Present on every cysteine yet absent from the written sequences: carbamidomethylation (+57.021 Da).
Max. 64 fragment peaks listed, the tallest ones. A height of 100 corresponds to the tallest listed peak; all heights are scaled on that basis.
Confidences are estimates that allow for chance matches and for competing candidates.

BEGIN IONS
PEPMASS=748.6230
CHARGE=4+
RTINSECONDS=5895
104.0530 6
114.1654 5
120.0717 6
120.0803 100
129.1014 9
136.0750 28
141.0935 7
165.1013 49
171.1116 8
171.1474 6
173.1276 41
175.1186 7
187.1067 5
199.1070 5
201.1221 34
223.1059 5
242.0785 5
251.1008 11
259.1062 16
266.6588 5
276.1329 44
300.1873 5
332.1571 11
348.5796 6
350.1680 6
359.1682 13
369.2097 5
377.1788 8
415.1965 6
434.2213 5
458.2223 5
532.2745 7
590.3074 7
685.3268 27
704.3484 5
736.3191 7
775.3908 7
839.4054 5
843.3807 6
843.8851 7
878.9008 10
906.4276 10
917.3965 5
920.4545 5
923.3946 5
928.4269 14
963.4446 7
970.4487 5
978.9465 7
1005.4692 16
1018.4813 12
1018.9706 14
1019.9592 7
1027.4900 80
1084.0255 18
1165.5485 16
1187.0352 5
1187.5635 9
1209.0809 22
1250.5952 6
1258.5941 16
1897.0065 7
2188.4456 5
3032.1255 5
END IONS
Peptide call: FQTVVSYLPTVATILSPETMANGVETGK with a calcium ion in place of two protons (+37.947 Da); the site is not settled (high, 90%)
Observed mass: 2990.463 Da
Fragment matches:
* 120.0803 = immonium F
* 1027.4900 = y20++
* 276.1329 = b2+
* 173.1276 = TV-CO internal
* 201.1221 = TV internal
* 136.0750 = immonium Y
* 1209.0809 = y23++
* 1084.0255 = y21++
* 259.1062 = b2-NH3+
* 1165.5485 = y22++
* 1258.5941 = y24++
* 928.4269 = y18++
* 1018.9706 = y20-NH3++
* 359.1682 = b3-H2O+
* 1018.4813 = y20-H2O++
* 251.1008 = SY internal
* 332.1571 = VSY-H2O internal
* 906.4276 = y9+
* 878.9008 = y17++
* 129.1014 = y1-H2O+
* 171.1116 = VA internal
* 377.1788 = b3+
* 843.8851 = y16++ iso1
* 775.3908 = y8+
* 978.9465 = y19++
* 590.3074 = y6+
* 736.3191 = y14++
* 843.3807 = y16++
* 104.0530 = immonium M
* 350.1680 = VSY internal
* 970.4487 = y19-NH3++
* 704.3484 = y7+
* 369.2097 = PTVA internal
* 187.1067 = y2-NH3+
* 300.1873 = TVV internal
* 199.1070 = PT internal
* 223.1059 = SY-CO internal
* 434.2213 = y4+

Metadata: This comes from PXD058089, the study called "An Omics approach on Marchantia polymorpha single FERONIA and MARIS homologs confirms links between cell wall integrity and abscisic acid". Sample species: Marchantia polymorpha. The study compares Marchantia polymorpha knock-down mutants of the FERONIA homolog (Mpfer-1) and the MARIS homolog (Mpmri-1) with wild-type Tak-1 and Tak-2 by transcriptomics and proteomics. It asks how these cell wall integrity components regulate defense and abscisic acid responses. Sample details: run type: fraction series; material: thallus with rhizoids; pooled conditions: Tak-1, Tak-2, Mpfer-1, Mpmri-1; extract: strong cation exchange fractionation; fraction: SCX fraction 8. The protein sample was treated with trypsin for digestion. Spectra were recorded on Q Exactive Plus using HCD fragmentation.